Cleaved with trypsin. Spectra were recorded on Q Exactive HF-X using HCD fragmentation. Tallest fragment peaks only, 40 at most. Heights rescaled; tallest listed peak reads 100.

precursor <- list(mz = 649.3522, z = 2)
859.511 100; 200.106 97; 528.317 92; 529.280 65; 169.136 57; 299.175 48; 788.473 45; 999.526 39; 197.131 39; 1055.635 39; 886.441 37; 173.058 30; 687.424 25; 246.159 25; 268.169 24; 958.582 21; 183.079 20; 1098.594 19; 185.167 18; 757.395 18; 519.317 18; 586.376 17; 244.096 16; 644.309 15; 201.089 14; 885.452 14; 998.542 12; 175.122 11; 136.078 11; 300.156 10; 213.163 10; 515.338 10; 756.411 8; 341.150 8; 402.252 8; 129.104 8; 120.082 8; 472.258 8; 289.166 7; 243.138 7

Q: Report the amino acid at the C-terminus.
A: R, arginine.

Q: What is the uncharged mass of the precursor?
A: 1296.690 Da. Working: subtract the proton mass 1.00728 from the m/z, then multiply by 2.

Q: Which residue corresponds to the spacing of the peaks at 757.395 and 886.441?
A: The interval measures 129.046 and matches glutamate (E), residue mass 129.043.

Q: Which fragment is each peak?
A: 175.12 y1 +R; 246.16 y2 +A; 529.28 y5 +PAN[Deamidated]; 644.31 y6 +D; 757.40 y7 +I; 886.44 y8 +E; 999.53 y9 +I; 1098.59 y10 +V; 200.11 b2 +AQ; 299.18 b3 +V; 183.08 b2-NH3

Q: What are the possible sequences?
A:
1. AQVIEIDPAN[Deamidated]AR, 0.95

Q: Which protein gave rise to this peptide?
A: 30S ribosomal protein S1 (rpsA, A0AB35G0T7, Leuconostoc gelidum), residues 160 to 171.

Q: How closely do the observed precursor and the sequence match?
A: Against the calculated m/z of 649.3410, the error is +17.3 ppm.

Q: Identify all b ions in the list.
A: b2 and b3.

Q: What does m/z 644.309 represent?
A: At m/z 644.309 the ion is y6, which denotes the last 6 residues (DPANAR), charge 1+.